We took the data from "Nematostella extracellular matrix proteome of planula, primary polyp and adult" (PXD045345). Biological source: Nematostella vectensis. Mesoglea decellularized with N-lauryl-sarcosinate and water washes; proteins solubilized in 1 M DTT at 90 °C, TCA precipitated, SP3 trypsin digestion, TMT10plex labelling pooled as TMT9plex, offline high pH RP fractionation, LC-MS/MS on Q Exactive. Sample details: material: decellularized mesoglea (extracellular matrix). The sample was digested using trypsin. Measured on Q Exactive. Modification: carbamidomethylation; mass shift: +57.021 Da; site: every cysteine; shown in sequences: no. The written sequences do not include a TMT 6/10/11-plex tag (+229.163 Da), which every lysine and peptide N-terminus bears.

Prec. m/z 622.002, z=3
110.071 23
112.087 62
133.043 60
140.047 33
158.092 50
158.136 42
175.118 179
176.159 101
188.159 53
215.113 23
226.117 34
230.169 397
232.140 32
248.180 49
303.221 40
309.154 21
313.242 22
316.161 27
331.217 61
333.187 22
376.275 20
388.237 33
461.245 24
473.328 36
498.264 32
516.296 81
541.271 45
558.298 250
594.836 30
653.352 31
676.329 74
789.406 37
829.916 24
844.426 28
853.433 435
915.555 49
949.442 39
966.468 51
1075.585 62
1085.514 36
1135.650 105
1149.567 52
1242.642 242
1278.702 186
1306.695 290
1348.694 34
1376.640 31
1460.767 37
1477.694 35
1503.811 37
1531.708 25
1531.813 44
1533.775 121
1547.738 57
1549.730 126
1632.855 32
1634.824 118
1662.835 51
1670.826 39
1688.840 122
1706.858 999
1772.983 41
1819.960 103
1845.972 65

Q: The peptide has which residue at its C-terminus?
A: Residue: arginine (R).

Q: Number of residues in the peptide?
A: Residue count: 13.

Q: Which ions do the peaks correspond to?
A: 175.12 (y1); 232.14 (y2); 333.19 (y3); 461.25 (y5); 558.30 (y6); 915.56 (y7); 1075.59 (y8); 594.84 (y9++); 1348.69 (y10); 1533.78 (y12); 331.22 (b1); 388.24 (b2); 516.30 (b3); 676.33 (b4); 789.41 (b5); 949.44 (b6); 1306.70 (b7); 1460.77 (b9); 1531.81 (b10); 1632.86 (b11); 158.09 (y1-NH3); 215.11 (y2-NH3); 316.16 (y3-NH3); 541.27 (y6-NH3); 303.22 (a1); 1278.70 (a7); 1503.81 (a10); 226.12 (PGA internal); 112.09 (R-NH3 immonium); 133.04 (C(cam) immonium); 230.17 (whole tag)

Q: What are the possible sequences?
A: TGQCLCKPGATGR (very high, 99%)

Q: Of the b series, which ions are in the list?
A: b1, b2, b3, b4, b5, b6, b7, b9, b10 and b11.

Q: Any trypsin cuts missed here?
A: No, none.

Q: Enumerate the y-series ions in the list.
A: y1, y2, y3, y5, y6, y7, y8, y9, y10 and y12.